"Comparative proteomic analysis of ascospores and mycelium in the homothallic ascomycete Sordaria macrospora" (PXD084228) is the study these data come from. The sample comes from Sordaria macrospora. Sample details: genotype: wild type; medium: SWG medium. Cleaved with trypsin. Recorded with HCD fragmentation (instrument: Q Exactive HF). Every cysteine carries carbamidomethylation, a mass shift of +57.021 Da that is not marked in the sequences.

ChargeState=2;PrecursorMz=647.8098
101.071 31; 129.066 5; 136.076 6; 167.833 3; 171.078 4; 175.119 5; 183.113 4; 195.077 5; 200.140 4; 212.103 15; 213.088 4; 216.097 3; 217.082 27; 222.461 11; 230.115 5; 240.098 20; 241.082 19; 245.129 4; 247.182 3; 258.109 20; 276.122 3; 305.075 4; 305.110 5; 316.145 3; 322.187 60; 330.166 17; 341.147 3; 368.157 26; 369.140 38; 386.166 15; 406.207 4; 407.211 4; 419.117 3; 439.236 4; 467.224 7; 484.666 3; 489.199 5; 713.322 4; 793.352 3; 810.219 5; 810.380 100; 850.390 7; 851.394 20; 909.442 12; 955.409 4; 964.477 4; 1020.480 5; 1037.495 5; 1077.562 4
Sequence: QEQVPFEDFR
How sure: 0.99
Modifications: none
Chemical formula: C58H83N15O19
Explained intensity: 67%
Protein's organism: Sordaria macrospora
Order taken from the database: Q1-E2, F6-D8
Peak identities: {"101.07": "a1+", "175.12": "y1+", "230.12": "a2+", "240.10": "b2-H2O+", "241.08": "b2-NH3+", "245.13": "internal PF", "258.11": "b2+", "322.19": "y2+", "368.16": "b3-H2O+", "369.14": "b3-NH3+", "386.17": "b3+", "467.22": "b4-H2O+", "489.20": "internal PFED", "713.32": "y5+", "793.35": "y6-NH3+", "810.38": "y6+", "909.44": "y7+", "955.41": "b8-H2O+", "1020.48": "y8-NH3+", "1037.50": "y8+"}